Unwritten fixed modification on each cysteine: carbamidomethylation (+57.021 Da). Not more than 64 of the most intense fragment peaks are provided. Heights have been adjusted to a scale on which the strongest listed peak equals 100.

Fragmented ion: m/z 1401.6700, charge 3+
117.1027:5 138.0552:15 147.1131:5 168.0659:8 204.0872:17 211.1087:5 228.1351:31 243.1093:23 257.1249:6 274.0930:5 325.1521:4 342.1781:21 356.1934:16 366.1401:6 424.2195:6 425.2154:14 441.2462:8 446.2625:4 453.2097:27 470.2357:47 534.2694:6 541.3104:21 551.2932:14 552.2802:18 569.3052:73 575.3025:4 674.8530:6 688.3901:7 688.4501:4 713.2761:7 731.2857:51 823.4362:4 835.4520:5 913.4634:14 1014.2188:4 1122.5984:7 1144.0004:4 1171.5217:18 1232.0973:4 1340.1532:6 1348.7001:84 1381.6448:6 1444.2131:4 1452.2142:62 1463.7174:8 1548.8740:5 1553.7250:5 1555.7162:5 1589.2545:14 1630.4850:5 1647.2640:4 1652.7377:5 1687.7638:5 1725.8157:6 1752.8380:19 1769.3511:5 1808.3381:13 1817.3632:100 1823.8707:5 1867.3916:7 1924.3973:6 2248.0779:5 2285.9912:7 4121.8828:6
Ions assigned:
147.11 → y1
446.26 → y4
575.30 → y5
688.39 → y6
835.45 → y7
1122.60 → y10
1348.70 → y12
674.85 → y12^2
1463.72 → y13
1752.84 → y16
1823.87 → y17
1232.10 → y23^2
1452.21 → y27^2
1817.36 → y35^2
228.14 → b2
356.19 → b3
470.24 → b4
569.31 → b5
1808.34 → y35-18^2
211.11 → b2-17
453.21 → b4-17
551.29 → b5-18
552.28 → b5-17
541.31 → a5
243.11 → int(QN)
257.12 → int(QQ)
342.18 → int(QNV)
441.25 → int(PQSK)
Putative peptide: VQQNVPSGTDTGDPQSKPLGDWAAGTMDPESSIFIEDAIK as its M+1 isotope (confidence 0.90)
Formula: C181H281N47O66S; Calculated mass: 4200.9797 Da; Species: Homo sapiens

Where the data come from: Species of origin: Homo sapiens. The proteins were cleaved with trypsin. Ion dissociation was performed by HCD.